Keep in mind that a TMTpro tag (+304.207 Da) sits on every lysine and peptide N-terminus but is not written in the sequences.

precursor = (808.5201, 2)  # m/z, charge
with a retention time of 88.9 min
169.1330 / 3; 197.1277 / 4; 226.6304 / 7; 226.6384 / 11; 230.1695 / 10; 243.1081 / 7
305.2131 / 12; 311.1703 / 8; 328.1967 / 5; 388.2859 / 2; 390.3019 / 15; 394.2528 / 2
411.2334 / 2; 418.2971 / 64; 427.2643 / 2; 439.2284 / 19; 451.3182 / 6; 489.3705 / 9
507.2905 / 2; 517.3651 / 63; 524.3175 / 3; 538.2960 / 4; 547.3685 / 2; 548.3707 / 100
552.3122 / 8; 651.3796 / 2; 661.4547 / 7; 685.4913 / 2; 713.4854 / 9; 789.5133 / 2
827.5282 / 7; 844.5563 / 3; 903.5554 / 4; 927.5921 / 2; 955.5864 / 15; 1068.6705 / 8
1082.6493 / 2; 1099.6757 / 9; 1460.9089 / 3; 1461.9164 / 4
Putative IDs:
* LVPVNQIPK | almost certain
Modifications: only the fixed ones; Formula: C63[13C]14H132N14[15N]4O18; Theoretical neutral mass: 1615.0318 Da; Bonds covered: 7 of 8; Species: Mus musculus; Precursor neutral mass: 1615.026 Da; Residues the ladder does not order: P3-V4
Matched peaks:
548.3707  y2
418.2971  b1
517.3651  b2
439.2284  int(PVNQ)
955.5864  b6
390.3019  a1
305.2131  cleaved tag
1099.6757  y7
713.4854  b4
489.3705  a2
1068.6705  b7
311.1703  int(PVN)
552.3122  int(PVNQI)
827.5282  b5
661.4547  y3
243.1081  int(NQ)
451.3182  y1
903.5554  y5
197.1277  int(VP)
169.1330  int(VP-CO)
685.4913  a4
927.5921  a6
789.5133  y4
1082.6493  y7-NH3

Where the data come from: The biological source of the sample is Mus musculus. Recorded for this sample: run type: fraction series; material: soleus muscle; fraction: 30. The peptides result from digestion with trypsin. Which instrument and fragmentation? Orbitrap Exploris 480 and HCD.